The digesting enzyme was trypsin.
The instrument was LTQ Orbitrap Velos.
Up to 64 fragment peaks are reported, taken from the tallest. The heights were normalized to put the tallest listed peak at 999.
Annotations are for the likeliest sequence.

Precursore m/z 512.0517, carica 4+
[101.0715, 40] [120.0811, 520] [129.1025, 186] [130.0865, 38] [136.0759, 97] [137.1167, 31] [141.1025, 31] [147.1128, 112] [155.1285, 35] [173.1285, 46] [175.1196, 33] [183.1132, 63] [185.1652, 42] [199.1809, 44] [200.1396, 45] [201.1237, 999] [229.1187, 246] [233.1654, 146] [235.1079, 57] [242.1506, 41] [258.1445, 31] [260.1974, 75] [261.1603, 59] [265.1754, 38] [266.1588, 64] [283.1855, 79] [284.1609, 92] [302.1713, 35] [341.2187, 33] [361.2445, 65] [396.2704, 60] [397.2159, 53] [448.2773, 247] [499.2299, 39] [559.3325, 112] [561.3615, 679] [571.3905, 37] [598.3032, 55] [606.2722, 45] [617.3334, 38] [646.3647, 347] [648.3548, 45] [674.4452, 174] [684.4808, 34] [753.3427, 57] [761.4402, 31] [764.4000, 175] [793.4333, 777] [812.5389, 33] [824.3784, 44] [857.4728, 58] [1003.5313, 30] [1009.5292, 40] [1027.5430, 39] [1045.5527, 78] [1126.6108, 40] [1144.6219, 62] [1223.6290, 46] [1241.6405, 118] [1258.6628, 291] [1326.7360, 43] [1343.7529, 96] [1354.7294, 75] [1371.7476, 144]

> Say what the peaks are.
129.1025 is y1-H2O+, 130.0865 is y1-NH3+, 147.1128 is y1+, 258.1445 is b3+, 260.1974 is y2+, 284.1609 is int. LST-H2O, 302.1713 is int. LST, 341.2187 is int. NLL, 361.2445 is y3+, 448.2773 is y4+, 561.3615 is y5+, 674.4452 is y6+, 857.4728 is b8+, 1027.5430 is b10-H2O+, 1045.5527 is b10+, 1126.6108 is b11-H2O+, 1144.6219 is b11+, 1241.6405 is b12-NH3+, 1258.6628 is b12+, 1343.7529 is a13+, 1354.7294 is b13-NH3+, 1371.7476 is b13+

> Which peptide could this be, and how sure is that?
SGIKEDKVSTVNLLLSTLK
Confidence: 98%

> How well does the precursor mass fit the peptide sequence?
Calculation gives m/z 512.0518, hence an error of -0.1 ppm.

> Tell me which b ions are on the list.
b3, b8, b10, b11, b12 and b13.

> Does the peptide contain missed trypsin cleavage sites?
2 (after K4 and K7).

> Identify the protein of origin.
URB1 ribosome biosis homolog (URB1, A0A8V0Y8Q5), residues 226 to 244.